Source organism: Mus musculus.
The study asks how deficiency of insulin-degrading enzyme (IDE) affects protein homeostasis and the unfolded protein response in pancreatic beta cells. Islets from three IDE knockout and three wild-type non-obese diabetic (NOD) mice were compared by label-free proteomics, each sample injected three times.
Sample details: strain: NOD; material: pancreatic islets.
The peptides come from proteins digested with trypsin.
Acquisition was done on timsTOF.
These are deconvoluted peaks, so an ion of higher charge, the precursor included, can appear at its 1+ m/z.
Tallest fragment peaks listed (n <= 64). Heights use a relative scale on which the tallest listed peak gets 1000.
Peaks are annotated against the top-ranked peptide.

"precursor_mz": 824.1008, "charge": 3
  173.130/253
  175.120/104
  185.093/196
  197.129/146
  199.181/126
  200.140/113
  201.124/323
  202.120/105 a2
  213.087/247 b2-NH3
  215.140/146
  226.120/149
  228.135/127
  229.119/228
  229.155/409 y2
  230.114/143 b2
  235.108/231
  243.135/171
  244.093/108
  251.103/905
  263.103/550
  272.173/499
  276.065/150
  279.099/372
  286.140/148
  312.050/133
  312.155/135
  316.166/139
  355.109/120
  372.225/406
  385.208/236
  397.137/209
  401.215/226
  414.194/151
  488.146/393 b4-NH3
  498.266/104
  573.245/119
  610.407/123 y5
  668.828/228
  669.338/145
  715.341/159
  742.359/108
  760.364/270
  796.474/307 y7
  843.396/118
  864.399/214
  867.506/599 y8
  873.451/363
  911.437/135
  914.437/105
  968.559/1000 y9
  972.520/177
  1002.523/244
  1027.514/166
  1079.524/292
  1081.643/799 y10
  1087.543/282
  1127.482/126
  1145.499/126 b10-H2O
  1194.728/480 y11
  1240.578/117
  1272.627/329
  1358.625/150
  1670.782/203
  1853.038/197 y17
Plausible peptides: {"QTC(cam)DLDTLESLLLTAADRPKPL": "90%"}
Modified residues: carbamidomethylation on C3
Molecular formula: C106H180N28O37S
Monoisotopic mass: 2469.2785 Da
Mass error: +0.8 ppm
Share of listed intensity explained: 31%
Protein: UDP-glucose:glycoprotein glucosyltransferase 1 (Uggt1, Q6P5E4)
Protein positions: 157-178
Observed mass: 2469.281 Da